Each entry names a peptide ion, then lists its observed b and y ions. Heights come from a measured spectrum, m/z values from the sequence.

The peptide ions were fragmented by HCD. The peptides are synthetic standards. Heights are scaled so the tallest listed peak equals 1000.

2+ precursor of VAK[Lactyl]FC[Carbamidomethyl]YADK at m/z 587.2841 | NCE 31
1) 147.113=1000 (y(1))
2) 171.113=497 (b(2))
3) 262.140=489 (y(2))
4) 333.177=229 (y(3))
5) 371.229=620 (b(3))
6) 496.240=180 (y(4))
7) 502.231=27 (y(7) 2+)
8) 518.297=10 (b(4))
9) 678.328=22 (b(5))
10) 1027.455=28 (b(8))

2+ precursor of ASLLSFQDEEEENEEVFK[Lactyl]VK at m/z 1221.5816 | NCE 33
1) 147.113=259 (y(1))
2) 246.181=361 (y(2))
3) 272.160=736 (b(3))
4) 385.245=200 (b(4))
5) 446.297=735 (y(3))
6) 472.277=245 (b(5))
7) 593.366=1000 (y(4))
8) 692.434=501 (y(5))
9) 821.477=321 (y(6))
10) 1064.562=297 (y(8))
11) 1193.605=314 (y(9))
12) 1322.647=404 (y(10))
13) 1451.690=272 (y(11))
14) 1695.760=420 (y(13))

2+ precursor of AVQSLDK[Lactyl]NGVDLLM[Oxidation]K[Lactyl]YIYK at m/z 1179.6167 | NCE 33
1) 147.113=370 (y(1))
2) 171.113=618 (b(2))
3) 299.171=932 (b(3))
4) 310.176=1000 (y(2))
5) 386.203=578 (b(4))
6) 423.260=621 (y(3))
7) 499.287=102 (b(5))
8) 586.324=710 (y(4))
9) 614.314=121 (b(6))
10) 786.440=702 (y(5))
11) 814.430=185 (b(7))
12) 933.475=525 (y(6))
13) 968.490=135 (b(16) 2+)
14) 1046.559=323 (y(7))
15) 1159.643=185 (y(8))
16) 1274.670=625 (y(9))
17) 1430.760=328 (y(11))
18) 1544.803=424 (y(12))
19) 1859.946=219 (y(14))

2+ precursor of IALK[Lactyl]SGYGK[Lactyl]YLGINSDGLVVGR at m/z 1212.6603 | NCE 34
1) 175.119=348 (y(1))
2) 185.128=242 (b(2))
3) 232.140=466 (y(2))
4) 331.209=299 (y(3))
5) 430.277=234 (y(4))
6) 498.329=115 (b(4))
7) 600.383=1000 (y(6))
8) 802.442=139 (y(8))
9) 916.485=498 (y(9))
10) 1029.569=252 (y(10))
11) 1086.590=769 (y(11))
12) 1199.674=562 (y(12))
13) 1362.738=531 (y(13))
14) 1562.854=135 (y(14))
15) 1619.875=444 (y(15))
16) 1839.960=232 (y(17))
17) 1926.992=357 (y(18))

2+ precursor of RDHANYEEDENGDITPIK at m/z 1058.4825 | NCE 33
1) 147.113=228 (y(1))
2) 260.197=187 (y(2))
3) 272.135=207 (b(2))
4) 357.250=1000 (y(3))
5) 458.297=260 (y(4))
6) 480.231=123 (b(4))
7) 571.381=98 (y(5))
8) 773.295=492 (b(13) 2+)
9) 986.515=157 (y(9))
10) 1130.450=223 (b(9))
11) 1259.492=134 (b(10))
12) 1545.584=437 (b(13))
13) 1759.715=213 (b(15))

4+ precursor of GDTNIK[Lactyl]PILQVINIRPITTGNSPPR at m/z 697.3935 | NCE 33
1) 173.056=64 (b(2))
2) 175.119=378 (y(1))
3) 369.224=101 (y(3))
4) 456.245=78 (b(8) 2+)
5) 456.257=78 (y(4))
6) 501.230=119 (b(5))
7) 598.331=73 (y(11) 2+)
8) 626.351=127 (b(11) 2+)
9) 627.321=69 (y(6))
10) 654.873=69 (y(12) 2+)
11) 701.346=164 (b(6))
12) 711.894=615 (y(13) 2+)
13) 728.369=78 (y(7))
14) 762.781=63 (y(20) 3+)
15) 768.436=1000 (y(14) 2+)
16) 796.456=54 (b(14) 2+)
17) 800.476=128 (y(21) 3+)
18) 817.970=685 (y(15) 2+)
19) 874.507=68 (b(15) 2+)
20) 882.000=679 (y(16) 2+)
21) 911.483=99 (b(8))
22) 938.542=303 (y(17) 2+)
23) 995.084=97 (y(18) 2+)
24) 1024.567=48 (b(9))
25) 1039.553=176 (y(10))
26) 1043.610=186 (y(19) 2+)

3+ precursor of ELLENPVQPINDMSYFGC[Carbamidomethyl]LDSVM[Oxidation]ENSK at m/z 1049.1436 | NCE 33
1) 147.113=282 (y(1))
2) 234.145=383 (y(2))
3) 243.134=969 (b(2))
4) 348.188=355 (y(3))
5) 356.218=215 (b(3))
6) 477.230=378 (y(4))
7) 485.261=210 (b(4))
8) 599.304=407 (b(5))
9) 599.758=332 (y(10) 2+)
10) 624.266=835 (y(5))
11) 696.356=87 (b(6))
12) 723.334=237 (y(6))
13) 795.425=288 (b(7))
14) 810.366=771 (y(7))
15) 923.483=894 (b(8))
16) 925.393=1000 (y(8))
17) 1038.477=522 (y(9))
18) 1247.663=241 (b(11))
19) 1255.529=276 (y(11))
20) 1362.690=106 (b(12))

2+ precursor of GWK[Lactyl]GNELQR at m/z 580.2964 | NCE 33
1) 175.119=214 (y(1))
2) 244.108=191 (b(2))
3) 303.178=78 (y(2))
4) 416.262=84 (y(3))
5) 429.211=22 (b(7) 2+)
6) 444.224=113 (b(3))
7) 458.746=100 (y(7) 2+)
8) 501.246=25 (b(4))
9) 545.304=78 (y(4))
10) 551.786=11 (y(8) 2+)
11) 659.347=99 (y(5))
12) 716.369=1000 (y(6))
13) 916.485=533 (y(7))

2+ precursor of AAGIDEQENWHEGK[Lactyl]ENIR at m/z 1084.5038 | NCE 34
1) 143.081=79 (b(2))
2) 175.119=337 (y(1))
3) 200.103=272 (b(3))
4) 288.203=109 (y(2))
5) 402.246=213 (y(3))
6) 531.289=264 (y(4))
7) 788.426=795 (y(6))
8) 870.900=104 (y(13) 2+)
9) 917.469=656 (y(7))
10) 928.401=119 (b(9))
11) 928.414=119 (y(14) 2+)
12) 1054.528=1000 (y(8))
13) 1240.607=442 (y(9))
14) 1251.539=100 (b(11))
15) 1354.650=365 (y(10))
16) 1380.582=123 (b(12))
17) 1483.692=426 (y(11))
18) 1611.751=171 (y(12))
19) 1855.821=214 (y(14))

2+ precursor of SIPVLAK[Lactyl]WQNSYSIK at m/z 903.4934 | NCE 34
1) 147.113=581 (y(1))
2) 201.123=229 (b(2))
3) 260.197=255 (y(2))
4) 298.176=259 (b(3))
5) 347.229=228 (y(3))
6) 397.245=134 (b(4))
7) 510.292=219 (y(4))
8) 581.366=323 (b(6))
9) 597.324=326 (y(5))
10) 613.314=132 (y(9) 2+)
11) 711.367=487 (y(6))
12) 803.435=135 (y(13) 2+)
13) 839.426=379 (y(7))
14) 1025.505=1000 (y(8))
15) 1225.621=611 (y(9))
16) 1296.658=775 (y(10))
17) 1409.742=592 (y(11))
18) 1605.864=156 (y(13))